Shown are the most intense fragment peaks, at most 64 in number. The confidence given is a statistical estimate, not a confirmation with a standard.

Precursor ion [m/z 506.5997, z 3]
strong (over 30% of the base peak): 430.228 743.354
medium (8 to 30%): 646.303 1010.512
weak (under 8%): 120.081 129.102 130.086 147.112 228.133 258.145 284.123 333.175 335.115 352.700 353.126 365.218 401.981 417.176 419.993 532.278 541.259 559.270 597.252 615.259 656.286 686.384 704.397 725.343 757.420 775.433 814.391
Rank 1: VKLDFTAPSEPGEK [confident]
Chemical formula: C68H108N16O23
Calculated monoisotopic mass: 1516.7773 Da
Precursor error: -0.0 ppm
Share of listed intensity explained: 88%
Backbone bonds with an ion: 7 of 13
Measured neutral mass: 1516.777 Da
Residues the ladder does not order: V1-T6, G12-E13
Explained peaks: {"y7": 743.354, "y4": 430.228, "y6": 646.303, "y1-H2O": 129.102, "Imm-F": 120.081, "b6-H2O": 686.384, "int(EPG)": 284.123, "b6": 704.397, "b7": 775.433, "y5": 559.270, "y8": 814.391, "y1": 147.112, "y3": 333.175, "y7-H2O": 725.343, "y1-NH3": 130.086, "y5-H2O": 541.259, "int(PSEPGE)": 597.252, "y2-H2O": 258.145, "b6++": 352.700, "b7-H2O": 757.420}

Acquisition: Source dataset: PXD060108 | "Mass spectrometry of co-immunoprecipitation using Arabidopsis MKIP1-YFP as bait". Sample origin: Arabidopsis thaliana. Sample details: strain: Col-0; extract: anti-YFP co-immunoprecipitate. The sample was digested using trypsin. The experiment used Q Exactive as its mass spectrometer. Multiply charged fragments may be listed at their singly charged m/z, since the data were charge-deconvoluted.